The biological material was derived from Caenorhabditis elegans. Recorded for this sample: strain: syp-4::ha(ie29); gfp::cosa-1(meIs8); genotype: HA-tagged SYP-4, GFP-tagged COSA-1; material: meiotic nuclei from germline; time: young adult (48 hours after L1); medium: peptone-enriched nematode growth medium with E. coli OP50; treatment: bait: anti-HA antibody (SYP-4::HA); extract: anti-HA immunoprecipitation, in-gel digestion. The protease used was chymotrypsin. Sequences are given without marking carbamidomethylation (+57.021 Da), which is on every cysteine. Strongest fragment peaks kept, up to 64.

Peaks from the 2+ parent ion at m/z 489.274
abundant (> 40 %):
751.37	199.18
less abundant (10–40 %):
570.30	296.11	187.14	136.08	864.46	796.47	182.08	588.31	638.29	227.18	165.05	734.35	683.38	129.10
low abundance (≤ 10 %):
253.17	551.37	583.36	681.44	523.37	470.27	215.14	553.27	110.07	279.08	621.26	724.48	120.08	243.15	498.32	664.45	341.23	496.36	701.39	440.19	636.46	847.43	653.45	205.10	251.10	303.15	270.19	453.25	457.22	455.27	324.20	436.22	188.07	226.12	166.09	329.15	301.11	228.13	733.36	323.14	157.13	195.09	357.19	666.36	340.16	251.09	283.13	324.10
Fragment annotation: y1 (182.08); y5 (638.29); y6 (751.37); y7 (864.46); b2 (227.18); b4 (496.36); b6 (681.44); b7 (796.47); y5-NH3 (621.26); y6-H2O (733.36); y6-NH3 (734.35); y7-NH3 (847.43); a2 (199.18); a6 (653.45); int IR (270.19); int AND (301.11); int IRA (341.23); int IRAN (455.27); int RAND (457.22); immonium Y (136.08)
Top candidate: LIIRANDY
Estimated confidence: firm
Modified residues: none; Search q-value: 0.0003; Taxon: Caenorhabditis elegans; Neutral mass: 976.533 Da; Order taken from the database: A5-N6